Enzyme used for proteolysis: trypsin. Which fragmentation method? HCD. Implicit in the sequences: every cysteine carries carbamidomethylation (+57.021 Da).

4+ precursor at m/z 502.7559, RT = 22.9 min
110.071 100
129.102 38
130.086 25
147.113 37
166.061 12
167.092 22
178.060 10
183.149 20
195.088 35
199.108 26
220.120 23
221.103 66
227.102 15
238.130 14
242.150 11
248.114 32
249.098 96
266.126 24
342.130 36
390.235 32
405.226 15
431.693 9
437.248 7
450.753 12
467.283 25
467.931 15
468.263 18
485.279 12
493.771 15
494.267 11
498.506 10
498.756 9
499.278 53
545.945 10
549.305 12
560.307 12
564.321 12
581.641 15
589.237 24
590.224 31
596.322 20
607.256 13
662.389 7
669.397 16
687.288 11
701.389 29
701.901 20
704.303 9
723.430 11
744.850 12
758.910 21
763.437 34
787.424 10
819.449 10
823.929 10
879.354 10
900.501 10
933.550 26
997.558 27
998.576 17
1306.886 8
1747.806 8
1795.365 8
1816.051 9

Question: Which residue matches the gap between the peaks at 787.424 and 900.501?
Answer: Taking the difference yields 113.077, in agreement with leucine or isoleucine (L/I), residue mass 113.084.

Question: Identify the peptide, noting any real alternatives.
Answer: {"QHPEDPIGHPIM[Oxidation]HLSGVK": "99%"}

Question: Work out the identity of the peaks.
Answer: 110.071: immonium H | 129.102: y1-H2O | 130.086: y1-NH3 | 147.113: y1 | 167.092: internal GH-CO | 195.088: internal GH | 199.108: internal PE-CO | 227.102: internal PE | 238.130: a2 | 248.114: b2-H2O | 249.098: b2-NH3 | 266.126: b2 | 342.130: internal PED | 390.235: y4 | 405.226: internal PIGH | 450.753: y8 2+ | 467.283: y9-CH4SO 2+ | 467.931: y13 3+ | 468.263: y13 3+ M+1 | 498.506: precursor-NH3 4+ | 498.756: precursor-NH3 4+ M+1 | 499.278: y9 2+ | 564.321: y11-CH4SO 2+ | 581.641: y16 3+ | 589.237: b5-H2O | 590.224: b5-NH3 | 596.322: y11 2+ | 607.256: b5 | 687.288: b6-NH3 | 701.389: y13 2+ | 704.303: b6 | 744.850: b13-NH3 2+ | 758.910: y14 2+ | 787.424: y7 | 900.501: y8 | 933.550: y9-CH4SO | 997.558: y9

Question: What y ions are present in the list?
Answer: y1, y4, y7, y8, y9, y11, y13, y14 and y16.